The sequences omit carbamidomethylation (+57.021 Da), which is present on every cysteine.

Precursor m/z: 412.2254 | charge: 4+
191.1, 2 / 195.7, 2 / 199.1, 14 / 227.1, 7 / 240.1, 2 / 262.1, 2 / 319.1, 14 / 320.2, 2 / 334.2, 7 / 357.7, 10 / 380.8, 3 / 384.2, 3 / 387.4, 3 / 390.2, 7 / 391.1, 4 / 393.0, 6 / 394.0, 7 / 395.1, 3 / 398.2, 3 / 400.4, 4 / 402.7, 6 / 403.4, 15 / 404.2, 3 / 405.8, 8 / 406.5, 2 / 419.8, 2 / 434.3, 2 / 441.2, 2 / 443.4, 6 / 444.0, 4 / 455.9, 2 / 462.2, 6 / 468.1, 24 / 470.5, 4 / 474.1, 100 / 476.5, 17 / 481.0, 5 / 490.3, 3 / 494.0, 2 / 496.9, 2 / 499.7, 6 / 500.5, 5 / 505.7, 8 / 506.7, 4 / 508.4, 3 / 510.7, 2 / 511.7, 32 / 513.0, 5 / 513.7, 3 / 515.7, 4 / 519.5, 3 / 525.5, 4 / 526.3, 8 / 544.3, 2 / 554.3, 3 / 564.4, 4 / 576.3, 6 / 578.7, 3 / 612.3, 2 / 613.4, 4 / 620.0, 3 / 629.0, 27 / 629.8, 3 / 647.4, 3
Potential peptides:
#1 LIGHSLGAHLAGEAGSR	99%
Modifications: none | Calculated mass: 1644.8696 Da | Precursor error: +1.8 ppm | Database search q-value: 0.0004 | Peptide ends: one end was not made by the enzyme | Stretches of unproven order: G3-S5, L6-L10, G12-E13, S16-R17
Annotation:
a(2) 199.1
b(2) 227.1
y(2) 262.1
y(3) 319.1
b(11)(3+) 357.7
y(4) 390.2
y(13)-H2O(3+) or b(4)-H2O 403.4
y(15)(3+) 474.1
b(5) 508.4
y(16)(3+) 511.7
y(6) 576.3
b(13)(2+) 629.0
y(7) 647.4

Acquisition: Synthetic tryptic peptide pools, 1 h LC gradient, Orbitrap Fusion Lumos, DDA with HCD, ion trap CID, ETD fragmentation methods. Recorded for this sample: run type: standard; material: synthetic tryptic peptide pool. Dissociation method: CID. Low-resolution MS/MS; allow 0.5 m/z on fragment masses. Source: synthetic peptides.